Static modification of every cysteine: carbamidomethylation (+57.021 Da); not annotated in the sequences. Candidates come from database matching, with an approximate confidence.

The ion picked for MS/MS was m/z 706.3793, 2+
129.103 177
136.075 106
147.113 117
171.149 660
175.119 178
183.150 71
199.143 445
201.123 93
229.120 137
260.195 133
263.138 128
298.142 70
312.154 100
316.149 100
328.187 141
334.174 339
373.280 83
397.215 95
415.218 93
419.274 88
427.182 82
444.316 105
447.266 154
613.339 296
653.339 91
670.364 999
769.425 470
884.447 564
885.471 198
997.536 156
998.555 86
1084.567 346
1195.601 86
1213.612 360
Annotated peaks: 175.119: y1 +R, 613.339: y5, 670.364: y6 +G, 769.425: y7 +V, 884.447: y8 +D, 997.536: y9 +L, 1084.567: y10 +S, 1213.612: y11 +E, 199.143: b2 +VV, 328.187: b3 +E, 415.218: b4 +S, 653.339: y6-NH3, 1195.601: y11-H2O, 171.149: a2, 201.123: int SL, 229.120: int VE, 316.149: int VES
Possible identities: {"VVESLDVGPNQVR": "confident"}
Formula: C60H102N18O21
Theoretical neutral mass: 1410.7467 Da
Share of listed intensity explained: 71%
Backbone bonds with an ion: 8 of 12
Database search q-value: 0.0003
Precursor neutral mass: 1410.744 Da
Stretches of unproven order: P9-V12

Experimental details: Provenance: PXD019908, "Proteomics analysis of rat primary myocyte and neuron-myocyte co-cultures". The sample was taken from Rattus norvegicus. Sample conditions: material: neonatal cardiomyocyte and sympathetic neuron co-culture cells; treatment: co-culture with sympathetic stellate neurons. For digestion, trypsin was used. Instrument: Q Exactive.